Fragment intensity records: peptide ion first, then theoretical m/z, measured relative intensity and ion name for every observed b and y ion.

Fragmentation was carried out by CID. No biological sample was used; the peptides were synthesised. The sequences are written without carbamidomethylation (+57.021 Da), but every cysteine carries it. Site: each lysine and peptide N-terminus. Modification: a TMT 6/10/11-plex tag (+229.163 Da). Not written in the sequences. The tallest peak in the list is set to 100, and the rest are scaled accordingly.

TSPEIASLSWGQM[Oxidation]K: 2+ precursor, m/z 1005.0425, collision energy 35
331.218 14 b1
376.276 26 y1
418.250 33 b2
515.303 2 b3
523.311 11 y2
591.313 2 y8^2
644.345 100 b4
651.370 5 y3
708.391 35 y4
757.429 65 b5
796.421 8 y12^2
828.466 65 b6
839.937 3 y13^2
894.471 38 y5
915.498 38 b7
981.503 82 y6
1028.583 42 b8
1094.587 18 y7
1115.615 45 b9
1181.619 47 y8
1252.656 61 y9
1301.694 35 b10
1358.715 9 b11
1365.740 30 y10
1486.774 27 b12
1494.782 6 y11
1591.835 61 y12
1633.809 15 b13
1678.867 24 y13

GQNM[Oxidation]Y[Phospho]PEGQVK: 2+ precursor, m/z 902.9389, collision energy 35
287.192 6 b1
376.276 75 y1
415.250 23 b2
475.344 34 y2
529.293 41 b3
603.403 11 y3
660.424 99 y4
676.329 12 b4
695.817 2 y9^2
759.847 1 y10^2
789.467 5 y5
886.520 100 y6
919.358 29 b5
1016.411 1 b6
1129.549 22 y7
1145.454 45 b7
1202.475 9 b8
1276.585 15 y8
1330.534 24 b9
1390.628 15 y9
1429.602 52 b10

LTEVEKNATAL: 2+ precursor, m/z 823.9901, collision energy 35
343.254 11 b1
444.302 5 b2
573.345 18 b3
579.860 16 b6^2
636.882 30 b7^2
672.413 61 b4
722.924 68 b9^2
758.443 100 b10^2
801.456 27 b5
846.525 15 y6
975.567 11 y7
1074.636 14 y8
1158.714 3 b6
1203.678 7 y9
1272.756 1 b7
1304.726 17 y10

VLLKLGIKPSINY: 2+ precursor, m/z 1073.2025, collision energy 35
329.239 6 b1
442.323 12 b2
541.889 2 b6^2
555.407 10 b3
593.293 11 y5
598.431 3 b7^2
777.060 99 b8^2
796.003 7 y10^2
825.586 5 b9^2
852.545 8 y11^2
869.102 26 b10^2
909.087 16 y12^2
912.665 59 b4
925.644 25 b11^2
950.551 41 y6
982.666 100 b12^2
1025.749 39 b5
1063.635 1 y7
1082.770 24 b6
1120.656 40 y8
1195.854 39 b7
1233.740 27 y9
1553.112 33 b8
1590.998 11 y10
1704.082 6 y11
1817.167 8 y12

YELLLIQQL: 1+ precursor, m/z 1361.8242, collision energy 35
522.276 14 b2
635.360 22 b3
748.444 53 b4
861.528 96 b5
974.612 100 b6
1102.671 51 b7
1230.729 43 b8